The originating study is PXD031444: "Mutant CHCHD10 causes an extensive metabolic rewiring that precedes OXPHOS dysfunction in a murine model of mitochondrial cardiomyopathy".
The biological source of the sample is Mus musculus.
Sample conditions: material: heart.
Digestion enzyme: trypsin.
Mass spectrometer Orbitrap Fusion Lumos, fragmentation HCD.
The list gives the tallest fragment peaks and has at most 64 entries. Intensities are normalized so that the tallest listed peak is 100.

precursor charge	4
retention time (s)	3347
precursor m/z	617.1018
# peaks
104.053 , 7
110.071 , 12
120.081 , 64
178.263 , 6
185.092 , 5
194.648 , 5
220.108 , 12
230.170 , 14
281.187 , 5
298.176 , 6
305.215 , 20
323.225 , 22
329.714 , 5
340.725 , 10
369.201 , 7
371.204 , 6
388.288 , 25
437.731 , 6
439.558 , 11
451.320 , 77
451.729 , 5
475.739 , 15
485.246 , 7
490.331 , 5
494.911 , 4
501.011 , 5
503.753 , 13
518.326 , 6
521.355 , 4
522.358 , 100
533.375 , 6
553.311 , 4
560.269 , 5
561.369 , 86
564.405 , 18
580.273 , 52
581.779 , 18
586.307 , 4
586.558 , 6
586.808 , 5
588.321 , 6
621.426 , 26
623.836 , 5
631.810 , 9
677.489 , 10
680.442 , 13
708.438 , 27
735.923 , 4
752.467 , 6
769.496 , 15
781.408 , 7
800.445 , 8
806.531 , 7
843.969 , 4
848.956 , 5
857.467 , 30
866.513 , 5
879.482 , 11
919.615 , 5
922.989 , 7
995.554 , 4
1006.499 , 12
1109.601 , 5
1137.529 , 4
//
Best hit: AGK(+304.21)FPSLLTHNENMVAK(+304.21) - 0.99
Modified residues: a TMTpro tag on K3 and a TMTpro tag on K17; Monoisotopic mass: 2464.3757 Da; Precursor error: +1.0 ppm; Matched intensity: 59%; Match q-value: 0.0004; Protein: Large ribosomal subunit protein uL1 (Rpl10a, P53026); Species: Mus musculus; Neutral mass: 2464.378 Da
Fragment assignments: immonium M 104.053, immonium H 110.071, immonium F 120.081, int. PS 185.092, b3(2+) 281.187, int. PSL 298.176, whole tag 305.215, y1 451.320, int. GK(+304.21) 490.331, y2 522.358, a3 533.375, b3 561.369, y3 621.426, y8(2+) 623.836, a4 680.442, b4 708.438, b11(2+) 735.923, y4 752.467, b12(2+) 800.445, b13-NH3(2+) 848.956, b13(2+) 857.467, y5 866.513, y13(2+) 879.482, b14(2+) 922.989, y6 995.554, y7 1109.601